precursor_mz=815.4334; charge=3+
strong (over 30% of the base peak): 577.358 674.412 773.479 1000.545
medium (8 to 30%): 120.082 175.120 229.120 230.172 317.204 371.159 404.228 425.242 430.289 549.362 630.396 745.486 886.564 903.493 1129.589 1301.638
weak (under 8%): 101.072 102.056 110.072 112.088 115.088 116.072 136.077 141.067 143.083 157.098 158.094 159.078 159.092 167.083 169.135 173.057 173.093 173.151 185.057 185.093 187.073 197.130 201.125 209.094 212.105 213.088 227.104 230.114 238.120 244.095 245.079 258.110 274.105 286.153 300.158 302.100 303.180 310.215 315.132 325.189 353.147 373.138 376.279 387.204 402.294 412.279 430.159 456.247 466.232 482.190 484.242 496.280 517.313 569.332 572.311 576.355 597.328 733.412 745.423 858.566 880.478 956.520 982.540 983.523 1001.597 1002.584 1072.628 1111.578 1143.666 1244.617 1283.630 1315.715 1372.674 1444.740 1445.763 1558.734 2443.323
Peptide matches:
1) [+229.1629]-SLFPVIDAAGDEPSADLLTQR, uncertain, 60%
2) [+229.1629]-SIFPVIDAAGDEPSADLLTQR, uncertain, 40%
Neutral mass: 2443.278 Da
Fragment ions (first sequence): imm Q 101.072, imm E 102.056, imm R-NH3 112.088, int AA-CO 115.088, imm F 120.082, int SA-H2O 141.067, int AA 143.083, int PS-CO 157.098, y1-NH3 158.094, int SA 159.078, int PS-H2O 167.083, int PV-CO 169.135, int GD 173.057, y1 175.120, int PS 185.093, int DA 187.073, int PV 197.130, int ID-CO 201.125, int EP-H2O 209.094, int TQ-H2O 212.105, int EP 227.104, int ID 229.120, int TQ 230.114, whole tag 230.172, int AGD 244.095, int DE 245.079, int DAA 258.110, int SAD 274.105, y2-NH3 286.153, int IDA 300.158, int GDE 302.100, y2 303.180, int PVI 310.215, int DAAG 315.132, b1 317.204, int PSAD 371.159, int AGDE 373.138, y3-NH3 387.204, a2 402.294, y3 404.228, b2-H2O 412.279, int PVID 425.242, b2 430.289, int PSADL 484.242, int PVIDA 496.280, y4 517.313, a3 549.362, b3 577.358, int PSADLL 597.328, y5 630.396, b4 674.412, y6 745.423, a5 745.486, b5 773.479, a6 858.566, b6 886.564, y8 903.493, y9-H2O 982.540, y9-NH3 983.523, y9 1000.545, b7 1001.597, b8 1072.628, y10-H2O 1111.578, y10 1129.589, b9 1143.666, y11 1244.617, y12-H2O 1283.630, y12 1301.638, b11 1315.715, y13 1372.674, y15 1558.734

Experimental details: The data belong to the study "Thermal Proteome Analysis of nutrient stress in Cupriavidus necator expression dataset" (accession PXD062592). The sample derives from Cupriavidus necator H16. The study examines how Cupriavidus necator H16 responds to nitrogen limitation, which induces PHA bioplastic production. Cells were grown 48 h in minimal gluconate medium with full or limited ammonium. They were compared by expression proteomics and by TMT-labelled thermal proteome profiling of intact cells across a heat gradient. Recorded for this sample: strain: H16; material: cells. Cleavage enzyme: trypsin. Which instrument? Q Exactive. Fragments with a clear isotope pattern were recalculated as singly charged ions.